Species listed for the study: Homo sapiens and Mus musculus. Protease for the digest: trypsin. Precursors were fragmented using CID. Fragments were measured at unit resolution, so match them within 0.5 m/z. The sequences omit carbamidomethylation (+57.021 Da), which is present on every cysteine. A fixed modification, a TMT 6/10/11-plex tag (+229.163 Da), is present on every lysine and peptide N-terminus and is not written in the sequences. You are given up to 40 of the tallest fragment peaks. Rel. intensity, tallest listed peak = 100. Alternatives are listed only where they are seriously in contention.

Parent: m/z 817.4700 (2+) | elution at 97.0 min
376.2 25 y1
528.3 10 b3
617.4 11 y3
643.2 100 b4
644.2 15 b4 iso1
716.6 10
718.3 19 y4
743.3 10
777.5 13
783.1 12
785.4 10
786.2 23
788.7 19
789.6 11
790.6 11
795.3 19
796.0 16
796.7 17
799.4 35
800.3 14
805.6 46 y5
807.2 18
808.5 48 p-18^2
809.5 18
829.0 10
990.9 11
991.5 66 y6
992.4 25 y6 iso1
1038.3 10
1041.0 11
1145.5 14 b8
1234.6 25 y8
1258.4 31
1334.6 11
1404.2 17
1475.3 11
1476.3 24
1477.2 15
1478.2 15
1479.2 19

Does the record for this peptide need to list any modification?
None to report.

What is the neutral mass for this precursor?
Evaluating 2 × (m/z − 1.00728) gives 1632.925 Da.

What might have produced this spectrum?
1. AVQDWSTQIK: 0.99